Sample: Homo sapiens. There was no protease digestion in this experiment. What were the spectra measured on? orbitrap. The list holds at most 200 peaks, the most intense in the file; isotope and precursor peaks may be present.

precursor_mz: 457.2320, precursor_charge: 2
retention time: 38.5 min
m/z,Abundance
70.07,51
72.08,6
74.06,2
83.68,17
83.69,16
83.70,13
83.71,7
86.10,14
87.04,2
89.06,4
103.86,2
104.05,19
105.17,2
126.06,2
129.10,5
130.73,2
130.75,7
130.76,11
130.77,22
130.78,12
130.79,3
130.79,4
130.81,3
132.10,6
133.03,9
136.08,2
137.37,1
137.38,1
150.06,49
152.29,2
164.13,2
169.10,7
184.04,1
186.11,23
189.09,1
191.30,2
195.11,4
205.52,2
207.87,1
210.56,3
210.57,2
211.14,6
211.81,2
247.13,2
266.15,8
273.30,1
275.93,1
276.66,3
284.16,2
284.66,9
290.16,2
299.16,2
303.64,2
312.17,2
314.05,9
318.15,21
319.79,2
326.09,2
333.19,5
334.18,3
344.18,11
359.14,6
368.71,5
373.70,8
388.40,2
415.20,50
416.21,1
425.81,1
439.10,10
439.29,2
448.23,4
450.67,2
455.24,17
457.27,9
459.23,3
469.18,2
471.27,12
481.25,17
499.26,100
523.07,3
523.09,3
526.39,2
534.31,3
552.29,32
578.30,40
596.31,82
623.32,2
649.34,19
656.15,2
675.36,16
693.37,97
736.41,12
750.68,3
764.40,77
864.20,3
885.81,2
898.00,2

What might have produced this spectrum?
SRGPTPPAM - 99%

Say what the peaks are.
70.07	immonium P
74.06	immonium T
104.05	immonium M
150.06	y1
169.10	int. PA
195.11	int. PP
266.15	int. PPA
318.15	y3
373.70	b8-H2O++
415.20	y4
416.21	y4 M+1
448.23	precursor-H2O++
471.27	a5
481.25	b5-H2O
499.26	b5
578.30	b6-H2O
596.31	b6
675.36	b7-H2O
693.37	b7
736.41	a8
764.40	b8